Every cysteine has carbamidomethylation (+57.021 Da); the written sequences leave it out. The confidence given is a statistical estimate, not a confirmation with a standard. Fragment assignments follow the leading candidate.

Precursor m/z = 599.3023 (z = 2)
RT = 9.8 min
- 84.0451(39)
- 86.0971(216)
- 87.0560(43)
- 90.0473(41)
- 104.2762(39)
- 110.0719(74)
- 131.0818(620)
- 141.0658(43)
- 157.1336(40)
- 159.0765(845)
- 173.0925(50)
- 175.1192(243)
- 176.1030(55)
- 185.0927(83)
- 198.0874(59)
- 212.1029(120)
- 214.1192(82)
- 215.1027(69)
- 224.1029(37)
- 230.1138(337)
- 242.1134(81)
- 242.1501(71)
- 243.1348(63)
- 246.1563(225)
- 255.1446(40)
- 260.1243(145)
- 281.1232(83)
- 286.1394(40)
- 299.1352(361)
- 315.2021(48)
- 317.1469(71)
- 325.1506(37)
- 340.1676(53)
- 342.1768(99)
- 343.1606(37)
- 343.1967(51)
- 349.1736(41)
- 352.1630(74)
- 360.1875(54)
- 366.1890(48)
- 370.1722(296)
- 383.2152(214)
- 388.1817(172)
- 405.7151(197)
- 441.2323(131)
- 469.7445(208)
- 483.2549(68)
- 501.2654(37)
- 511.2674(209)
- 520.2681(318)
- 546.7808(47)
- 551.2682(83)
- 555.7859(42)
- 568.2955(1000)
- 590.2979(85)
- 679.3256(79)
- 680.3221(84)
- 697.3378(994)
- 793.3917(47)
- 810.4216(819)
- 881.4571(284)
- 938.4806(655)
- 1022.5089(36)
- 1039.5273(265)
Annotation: 84.0451 (immonium E-H2O) | 86.0971 (immonium L/I) | 110.0719 (immonium H) | 131.0818 (a(2)+) | 141.0658 (b(2)-H2O+) | 159.0765 (b(2)+) | 173.0925 (int AT) | 175.1192 (y(1)+) | 212.1029 (int ATG-H2O) | 230.1138 (int ATG) | 242.1134 (b(3)-H2O+) | 242.1501 (int GAL) | 243.1348 (int LE) | 246.1563 (y(2)+) | 260.1243 (b(3)+) | 299.1352 (b(4)-H2O+) | 317.1469 (b(4)+) | 340.1676 (y(6)-H2O++) | 343.1967 (int TGAL) | 349.1736 (y(6)++) | 360.1875 (a(5)+) | 366.1890 (y(3)-NH3+) | 370.1722 (b(5)-H2O+) | 383.2152 (y(3)+) | 388.1817 (b(5)+) | 405.7151 (y(7)++) | 441.2323 (y(8)++) | 469.7445 (y(9)++) | 483.2549 (b(6)-H2O+) | 501.2654 (b(6)+) | 520.2681 (y(10)++) | 546.7808 (y(11)-H2O++) | 551.2682 (y(5)-NH3+) | 555.7859 (y(11)++) | 568.2955 (y(5)+) | 590.2979 (precursor-H2O++) | 679.3256 (y(6)-H2O+) | 697.3378 (y(6)+) | 793.3917 (y(7)-NH3+) | 810.4216 (y(7)+) | 881.4571 (y(8)+) | 938.4806 (y(9)+) | 1022.5089 (y(10)-NH3+) | 1039.5273 (y(10)+)
Call: SATGALEGQHAR
ID confidence: confident
Modifications: none | Monoisotopic mass: 1196.5898 Da | Mass error: +0.2 ppm | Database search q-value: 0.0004 | Neutral mass: 1196.590 Da

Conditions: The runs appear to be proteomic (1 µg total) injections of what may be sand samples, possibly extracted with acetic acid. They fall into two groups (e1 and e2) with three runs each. Proteins were subjected to digestion with trypsin. These are HCD spectra.